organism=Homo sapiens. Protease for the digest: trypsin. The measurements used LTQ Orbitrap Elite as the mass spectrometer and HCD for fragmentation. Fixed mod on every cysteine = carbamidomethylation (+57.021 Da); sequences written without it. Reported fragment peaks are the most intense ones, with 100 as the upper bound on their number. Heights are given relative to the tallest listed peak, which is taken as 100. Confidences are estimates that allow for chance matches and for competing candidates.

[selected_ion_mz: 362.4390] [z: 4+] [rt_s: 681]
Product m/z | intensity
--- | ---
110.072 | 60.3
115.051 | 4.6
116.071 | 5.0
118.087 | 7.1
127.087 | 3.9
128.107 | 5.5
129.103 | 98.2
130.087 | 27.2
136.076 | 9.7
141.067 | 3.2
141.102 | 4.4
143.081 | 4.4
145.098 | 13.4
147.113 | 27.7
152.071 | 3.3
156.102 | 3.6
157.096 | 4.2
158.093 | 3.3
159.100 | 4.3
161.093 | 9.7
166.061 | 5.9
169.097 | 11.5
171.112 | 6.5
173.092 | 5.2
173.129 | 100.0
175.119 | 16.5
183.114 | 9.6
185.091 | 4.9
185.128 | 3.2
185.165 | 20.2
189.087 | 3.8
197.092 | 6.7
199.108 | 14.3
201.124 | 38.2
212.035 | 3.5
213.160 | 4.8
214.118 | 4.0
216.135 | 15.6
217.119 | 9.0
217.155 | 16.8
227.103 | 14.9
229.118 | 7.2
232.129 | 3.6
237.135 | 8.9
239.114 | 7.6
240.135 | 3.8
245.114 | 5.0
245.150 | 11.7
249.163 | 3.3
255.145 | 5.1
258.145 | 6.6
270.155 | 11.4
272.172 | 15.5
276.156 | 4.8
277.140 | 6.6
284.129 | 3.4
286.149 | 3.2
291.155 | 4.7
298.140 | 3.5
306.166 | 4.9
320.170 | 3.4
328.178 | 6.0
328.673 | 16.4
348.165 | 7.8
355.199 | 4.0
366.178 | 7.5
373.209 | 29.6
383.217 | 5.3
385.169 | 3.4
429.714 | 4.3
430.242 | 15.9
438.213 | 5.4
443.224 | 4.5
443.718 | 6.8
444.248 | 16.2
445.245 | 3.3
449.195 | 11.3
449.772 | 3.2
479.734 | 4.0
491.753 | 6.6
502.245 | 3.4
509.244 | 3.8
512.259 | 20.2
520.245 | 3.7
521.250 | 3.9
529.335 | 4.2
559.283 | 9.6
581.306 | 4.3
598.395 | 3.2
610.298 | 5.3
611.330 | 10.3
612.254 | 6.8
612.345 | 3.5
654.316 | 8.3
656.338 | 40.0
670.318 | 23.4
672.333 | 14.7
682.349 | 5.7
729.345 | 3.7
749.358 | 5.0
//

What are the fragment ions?
147.113 y1, 276.156 y2, 373.209 y3, 444.248 y4, 581.306 y5, 291.155 y5^2, 682.349 y6, 491.753 y9^2, 229.118 b2, 502.245 b9^2, 129.103 y1-18, 130.087 y1-17, 258.145 y2-18, 355.199 y3-18, 201.124 a2, 298.140 APE internal, 348.165 EVH-18 internal, 366.178 EVH internal, 438.213 HTAQ internal, 110.072 immonium H

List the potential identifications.
VEVHTAQTHAPEK (high, 99%)

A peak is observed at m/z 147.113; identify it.
The peak at m/z 147.113 belongs to y1, i.e. the last residue (K), charge 1+.

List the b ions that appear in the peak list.
b2 and b9.